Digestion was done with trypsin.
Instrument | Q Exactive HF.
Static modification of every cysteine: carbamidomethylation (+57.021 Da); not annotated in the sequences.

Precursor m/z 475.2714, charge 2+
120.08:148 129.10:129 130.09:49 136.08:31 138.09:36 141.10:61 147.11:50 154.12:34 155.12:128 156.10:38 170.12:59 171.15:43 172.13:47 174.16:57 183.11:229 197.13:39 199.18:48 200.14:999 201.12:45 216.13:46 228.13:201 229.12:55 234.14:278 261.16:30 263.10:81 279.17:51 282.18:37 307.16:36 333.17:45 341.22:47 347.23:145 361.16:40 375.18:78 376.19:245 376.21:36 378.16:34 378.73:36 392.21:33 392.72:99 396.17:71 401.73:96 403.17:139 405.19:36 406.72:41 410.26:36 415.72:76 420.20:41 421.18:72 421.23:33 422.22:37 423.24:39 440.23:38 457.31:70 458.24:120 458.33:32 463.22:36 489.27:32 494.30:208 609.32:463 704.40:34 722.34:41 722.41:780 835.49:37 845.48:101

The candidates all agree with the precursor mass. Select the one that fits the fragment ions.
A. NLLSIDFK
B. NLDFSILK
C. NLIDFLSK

Select C (NLIDFLSK). The number of matched b and y ions is 6 for A, 4 for B and 9 for C.

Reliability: 99%
Peak assignments: 120.08 = imm(F); 129.10 = y1-H2O; 130.09 = y1-NH3; 147.11 = y1; 183.11 = int LS-H2O; 200.14 = a2; 201.12 = int LS; 216.13 = y2-H2O; 228.13 = b2; 229.12 = int ID; 234.14 = y2; 261.16 = int FL; 263.10 = int DF; 341.22 = b3; 347.23 = y3; 376.19 = int IDF; 463.22 = int DFLS; 489.27 = int LIDF; 494.30 = y4; 609.32 = y5; 704.40 = y6-H2O; 722.41 = y6; 835.49 = y7